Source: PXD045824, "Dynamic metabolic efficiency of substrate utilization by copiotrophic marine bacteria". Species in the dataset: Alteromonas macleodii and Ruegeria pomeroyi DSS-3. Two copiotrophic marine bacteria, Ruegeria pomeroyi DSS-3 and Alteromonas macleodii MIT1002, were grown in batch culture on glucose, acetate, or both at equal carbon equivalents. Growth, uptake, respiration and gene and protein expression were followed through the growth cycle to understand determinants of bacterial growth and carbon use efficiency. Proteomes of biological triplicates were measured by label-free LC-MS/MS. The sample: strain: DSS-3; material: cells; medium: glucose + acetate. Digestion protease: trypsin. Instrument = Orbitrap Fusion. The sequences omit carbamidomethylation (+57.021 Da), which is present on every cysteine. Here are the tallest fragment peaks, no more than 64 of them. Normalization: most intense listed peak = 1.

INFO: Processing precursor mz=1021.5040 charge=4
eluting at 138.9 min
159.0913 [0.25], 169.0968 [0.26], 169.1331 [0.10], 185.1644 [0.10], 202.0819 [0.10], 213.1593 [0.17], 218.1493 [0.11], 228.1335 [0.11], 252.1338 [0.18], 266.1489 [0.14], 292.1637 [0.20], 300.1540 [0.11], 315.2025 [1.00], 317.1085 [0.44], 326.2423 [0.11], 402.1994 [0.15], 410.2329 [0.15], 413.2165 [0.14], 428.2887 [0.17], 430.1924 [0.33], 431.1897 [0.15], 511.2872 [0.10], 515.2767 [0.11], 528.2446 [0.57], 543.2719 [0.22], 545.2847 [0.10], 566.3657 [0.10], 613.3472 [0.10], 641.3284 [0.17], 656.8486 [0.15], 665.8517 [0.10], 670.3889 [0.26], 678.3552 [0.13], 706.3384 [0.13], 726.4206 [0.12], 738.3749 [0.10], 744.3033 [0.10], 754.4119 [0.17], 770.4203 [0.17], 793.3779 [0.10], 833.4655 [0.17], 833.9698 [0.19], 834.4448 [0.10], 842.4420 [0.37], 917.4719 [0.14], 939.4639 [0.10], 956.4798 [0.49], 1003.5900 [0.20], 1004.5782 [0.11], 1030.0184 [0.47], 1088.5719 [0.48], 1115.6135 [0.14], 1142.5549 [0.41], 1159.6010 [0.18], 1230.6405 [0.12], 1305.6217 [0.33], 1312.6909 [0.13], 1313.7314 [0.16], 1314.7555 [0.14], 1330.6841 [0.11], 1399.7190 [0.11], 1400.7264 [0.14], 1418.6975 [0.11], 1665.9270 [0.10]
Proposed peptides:
  SNDLIYKPAIQSYMLGETPPAFDLLYWNGDGANLPAK: 90%
Precursor error: -6.5 ppm
Share of listed intensity explained: 65%
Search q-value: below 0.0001
Fragment matches: imm W = 159.0913 | int. PA = 169.0968 | b2 = 202.0819 | y2 = 218.1493 | int. NL = 228.1335 | int. PPA = 266.1489 | int. YK = 292.1637 | int. LGE = 300.1540 | y3 = 315.2025 | b3 = 317.1085 | a4 = 402.1994 | int. PPAF = 413.2165 | y4 = 428.2887 | b4 = 430.1924 | int. PAFD = 431.1897 | int. PPAFD = 528.2446 | b5 = 543.2719 | int. PPAFDL = 641.3284 | b12-H2O^2 = 656.8486 | b12^2 = 665.8517 | y7 = 670.3889 | b6 = 706.3384 | b13-H2O^2 = 738.3749 | b7 = 834.4448 | y9 = 842.4420 | y10-NH3 = 939.4639 | y10 = 956.4798 | y19^2 = 1030.0184 | b10 = 1115.6135 | y11 = 1142.5549 | y12 = 1305.6217 | b12-H2O = 1312.6909 | b12 = 1330.6841 | y13 = 1418.6975
Apparently also in the isolation window: VILLTDAASSIPATIQPSGQTALITGDNTAAPVVDFLENR, 4+, precursor 1020.79. Ions: b2 = 213.1593 | b3 = 326.2423 | y5 = 678.3552 | y6 = 793.3779 | y9 = 1088.5719 | y10 = 1159.6010 | y11 = 1230.6405